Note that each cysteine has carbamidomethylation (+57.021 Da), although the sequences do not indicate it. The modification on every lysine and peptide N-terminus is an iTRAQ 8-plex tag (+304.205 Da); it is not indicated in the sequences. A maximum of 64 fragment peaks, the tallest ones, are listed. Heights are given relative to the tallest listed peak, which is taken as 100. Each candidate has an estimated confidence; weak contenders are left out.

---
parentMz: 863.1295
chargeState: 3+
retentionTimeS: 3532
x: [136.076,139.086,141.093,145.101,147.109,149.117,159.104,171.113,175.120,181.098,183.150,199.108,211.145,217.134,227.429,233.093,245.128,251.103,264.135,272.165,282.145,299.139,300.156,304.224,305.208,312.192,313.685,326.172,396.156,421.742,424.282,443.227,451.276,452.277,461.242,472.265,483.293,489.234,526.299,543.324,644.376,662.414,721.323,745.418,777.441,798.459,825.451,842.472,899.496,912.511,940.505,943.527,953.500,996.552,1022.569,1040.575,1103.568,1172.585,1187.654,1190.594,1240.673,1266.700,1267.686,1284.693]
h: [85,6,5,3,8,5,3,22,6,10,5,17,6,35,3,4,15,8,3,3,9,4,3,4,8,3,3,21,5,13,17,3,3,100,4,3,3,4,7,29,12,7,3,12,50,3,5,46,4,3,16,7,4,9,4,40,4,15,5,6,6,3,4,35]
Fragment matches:
  175.120 y1 +R
  543.324 y5
  272.165 y5++
  644.376 y6 +T
  745.418 y7 +T
  842.472 y8 +P
  421.742 y8++
  943.527 y9 +T
  472.265 y9++
  1040.575 y10 +P
  1187.654 y11 +F
  1284.693 y12 +P
  452.277 b1 +F
  662.414 b3 +PL
  777.441 b4 +D
  940.505 b5 +Y
  1103.568 b6 +Y
  1190.594 b7 +S
  526.299 y5-NH3
  313.685 y6-H2O++
  825.451 y8-NH3
  1022.569 y10-H2O
  1266.700 y12-H2O
  1267.686 y12-NH3
  1172.585 b7-H2O
  424.282 a1
  912.511 a5
  171.113 internal PT-CO
  181.098 internal PT-H2O
  183.150 internal PL-CO
  199.108 internal PT
  211.145 internal PL
  217.134 internal PF-CO
  233.093 internal YS-H2O
  245.128 internal PF
  251.103 internal YS
  282.145 internal TPT-H2O
  300.156 internal TPT
  312.192 internal TPL
  326.172 internal PLD
  443.227 internal PFPT
  461.242 internal YSIP
  489.234 internal PLDY
  136.076 Imm-Y
Best match: FPLDYYSIPFPTPTTPLTGR 0.99
PTMs: only the fixed ones; Elemental formula: C117[13C]7H183N26[15N]O33; Calculated monoisotopic mass: 2586.3677 Da

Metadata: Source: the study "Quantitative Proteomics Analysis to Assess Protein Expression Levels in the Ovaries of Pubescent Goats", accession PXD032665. Source species: Capra hircus. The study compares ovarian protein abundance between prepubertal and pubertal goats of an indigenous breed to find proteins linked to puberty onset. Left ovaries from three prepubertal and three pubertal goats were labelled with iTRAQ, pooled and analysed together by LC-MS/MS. Digested with trypsin. MS instrument: Q Exactive HF.